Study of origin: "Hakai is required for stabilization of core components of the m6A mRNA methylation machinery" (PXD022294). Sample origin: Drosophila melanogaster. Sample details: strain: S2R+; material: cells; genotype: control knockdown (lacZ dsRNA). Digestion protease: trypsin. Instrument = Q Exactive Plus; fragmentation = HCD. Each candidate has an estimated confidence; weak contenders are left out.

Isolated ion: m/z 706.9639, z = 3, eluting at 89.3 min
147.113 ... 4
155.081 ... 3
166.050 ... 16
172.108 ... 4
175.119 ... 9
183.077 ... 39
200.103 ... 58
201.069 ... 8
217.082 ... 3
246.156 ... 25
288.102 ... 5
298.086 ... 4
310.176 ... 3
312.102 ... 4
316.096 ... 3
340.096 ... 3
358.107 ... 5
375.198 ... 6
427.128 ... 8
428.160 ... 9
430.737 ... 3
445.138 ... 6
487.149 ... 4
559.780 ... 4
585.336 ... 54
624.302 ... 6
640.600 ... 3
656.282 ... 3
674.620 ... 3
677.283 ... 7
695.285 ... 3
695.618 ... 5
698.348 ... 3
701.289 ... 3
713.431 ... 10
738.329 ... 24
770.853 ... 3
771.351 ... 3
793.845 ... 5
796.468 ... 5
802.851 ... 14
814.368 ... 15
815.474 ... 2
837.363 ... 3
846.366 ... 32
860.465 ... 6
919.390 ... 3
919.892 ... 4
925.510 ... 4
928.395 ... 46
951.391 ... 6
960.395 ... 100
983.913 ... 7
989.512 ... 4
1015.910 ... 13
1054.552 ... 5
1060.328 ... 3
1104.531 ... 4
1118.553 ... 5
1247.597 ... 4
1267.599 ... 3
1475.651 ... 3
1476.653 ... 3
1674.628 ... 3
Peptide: AQC[Nethylmaleimide]SEC[Nethylmaleimide]EEEM[Oxidation]KPIEAR - 0.99
Mods: N-ethylmaleimide on C3, N-ethylmaleimide on C6 and oxidation on M10; Monoisotopic mass: 2117.8704 Da; Mass error: -0.2 ppm; Cleavages seen: 13 of 15; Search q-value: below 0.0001; Stretches of unproven order: A1-Q2, P12-I13
Marked peaks: 172.108 (a2), 175.119 (y1), 183.077 (b2-NH3), 200.103 (b2), 217.082 (internal-SE), 246.156 (y2), 288.102 (internal-C[Nethylmaleimide]S-CO), 298.086 (internal-C[Nethylmaleimide]S-H2O), 316.096 (internal-C[Nethylmaleimide]S), 340.096 (internal-EC[Nethylmaleimide]-H2O), 358.107 (internal-EC[Nethylmaleimide]), 375.198 (y3), 427.128 (internal-C[Nethylmaleimide]SE-H2O), 428.160 (b3), 430.737 (y7^2), 445.138 (internal-C[Nethylmaleimide]SE), 487.149 (internal-EC[Nethylmaleimide]E), 559.780 (y9^2), 585.336 (y5), 624.302 (y10^2), 640.600 (y14^3), 701.289 (p-NH3^3), 713.431 (y6), 738.329 (y11^2), 770.853 (y12-CH4SO^2), 771.351 (y12-CH4SO^2 M+1), 793.845 (y12-H2O^2), 796.468 (y7-CH4SO), 802.851 (y12^2), 814.368 (y13-CH4SO^2), 837.363 (y13-H2O^2), 846.366 (y13^2), 860.465 (y7), 925.510 (y8-CH4SO), 928.395 (y14-CH4SO^2), 951.391 (y14-H2O^2), 960.395 (y14^2), 989.512 (y8), 1015.910 (y15-NH3^2), 1054.552 (y9-CH4SO), 1118.553 (y9), 1247.597 (y10), 1475.651 (y11), 1476.653 (y11 M+1)